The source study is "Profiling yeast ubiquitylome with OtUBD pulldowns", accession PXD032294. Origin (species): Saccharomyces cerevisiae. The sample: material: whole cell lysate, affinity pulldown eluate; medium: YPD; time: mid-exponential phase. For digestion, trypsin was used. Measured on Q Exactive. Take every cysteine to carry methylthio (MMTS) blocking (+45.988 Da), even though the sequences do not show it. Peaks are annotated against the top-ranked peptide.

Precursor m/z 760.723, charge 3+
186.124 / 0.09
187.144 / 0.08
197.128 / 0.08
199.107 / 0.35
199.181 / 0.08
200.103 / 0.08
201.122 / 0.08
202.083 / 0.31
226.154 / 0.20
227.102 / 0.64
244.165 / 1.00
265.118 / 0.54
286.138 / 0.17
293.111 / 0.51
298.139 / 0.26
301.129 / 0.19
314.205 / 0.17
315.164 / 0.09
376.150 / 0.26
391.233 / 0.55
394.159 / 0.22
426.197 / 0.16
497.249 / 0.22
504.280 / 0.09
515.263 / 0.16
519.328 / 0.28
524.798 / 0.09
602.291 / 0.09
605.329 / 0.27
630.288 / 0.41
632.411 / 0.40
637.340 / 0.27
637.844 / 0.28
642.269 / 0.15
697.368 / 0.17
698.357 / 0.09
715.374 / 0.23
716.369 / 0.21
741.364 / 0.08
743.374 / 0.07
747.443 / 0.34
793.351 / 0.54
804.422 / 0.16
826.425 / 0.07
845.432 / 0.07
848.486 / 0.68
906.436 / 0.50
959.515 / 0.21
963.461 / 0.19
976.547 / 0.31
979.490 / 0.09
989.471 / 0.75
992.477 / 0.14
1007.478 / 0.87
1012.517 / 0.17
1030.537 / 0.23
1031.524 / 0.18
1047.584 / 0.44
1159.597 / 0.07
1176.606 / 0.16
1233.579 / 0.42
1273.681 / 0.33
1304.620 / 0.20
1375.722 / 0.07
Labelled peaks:
y2	244.165
b8	1007.478
b8-H2O	989.471
y7	848.486
int. PE	227.102
y3	391.233
b6	793.351
a2	265.118
b2	293.111
b7	906.436
y9	1047.584
b10	1233.579
b5	630.288
y5	632.411
int. TP	199.107
y6	747.443
y11	1273.681
y8	976.547
y11++ iso1	637.844
y4	519.328
y11++	637.340
b3-H2O	376.150
int. PEA	298.139
b3	394.159
y8-NH3	959.515
y2-H2O	226.154
b11	1304.620
int. HY	301.129
int. PEAQ	426.197
int. HYLT	515.263
y10	1176.606
int. PEAQTD	642.269
a8	979.490
a5	602.291
int. DIKF	504.280
int. TV	201.122
int. AQ	200.103
y10-NH3	1159.597
Putative peptide: YETVHYLTPEAQTDIKFPK, probability 0.99
Chemical formula: C106H158N24O32
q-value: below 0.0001
Species: Saccharomyces cerevisiae
Neutral mass: 2279.147 Da